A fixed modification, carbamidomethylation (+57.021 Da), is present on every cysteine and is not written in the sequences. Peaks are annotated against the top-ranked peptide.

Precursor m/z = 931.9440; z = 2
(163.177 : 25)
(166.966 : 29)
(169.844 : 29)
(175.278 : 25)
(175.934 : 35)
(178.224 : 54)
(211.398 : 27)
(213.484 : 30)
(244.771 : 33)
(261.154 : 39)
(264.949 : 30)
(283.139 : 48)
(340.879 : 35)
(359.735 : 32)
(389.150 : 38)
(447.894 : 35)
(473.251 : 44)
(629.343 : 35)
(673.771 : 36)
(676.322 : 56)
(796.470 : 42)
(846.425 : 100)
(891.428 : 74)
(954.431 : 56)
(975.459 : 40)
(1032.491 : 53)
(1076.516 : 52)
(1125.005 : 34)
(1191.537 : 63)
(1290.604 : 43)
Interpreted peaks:
y6: 676.322
y8 +GL: 846.425
y9 +E: 975.459
y10 +T: 1076.516
y11 +D: 1191.537
y12 +V: 1290.604
Best candidate: LAICDVDTEGLAATEER
Estimated probability: 0.90
Mods: only the fixed ones | Elemental formula: C76H127N21O31S | Calculated mass: 1861.8728 Da | Share of listed intensity explained: 28% | Backbone bonds with an ion: 6 of 16 | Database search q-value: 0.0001 | Taxon: Mycolicibacterium smegmatis | Measured neutral mass: 1861.873 Da | Residues whose order the peaks leave open: L1-D5, G10-L11, A12-R17
Looks chimeric with: CLKAPILSDSSCKSAYPGQITSNM[Oxidation]FCAGYLEGGK, 4+, precursor 932.44. Ions: y3 261.154, b4 473.251, b7 796.470, y9 954.431

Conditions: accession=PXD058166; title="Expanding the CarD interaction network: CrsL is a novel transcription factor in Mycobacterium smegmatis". Organism of origin: Mycolicibacterium smegmatis. Recorded for this sample: material: cells; genotype: ApeB-FLAG; treatment: anhydrotetracycline induction; dose: 10 ng/mL anhydrotetracycline; time: stationary phase (24 h); medium: Middlebrook 7H9 with 0.2% glycerol and 0.05% Tween 80; extract: anti-FLAG immunoprecipitation eluate. enzyme=trypsin. Peptides were fragmented with HCD and the spectra were recorded on Orbitrap Fusion Lumos.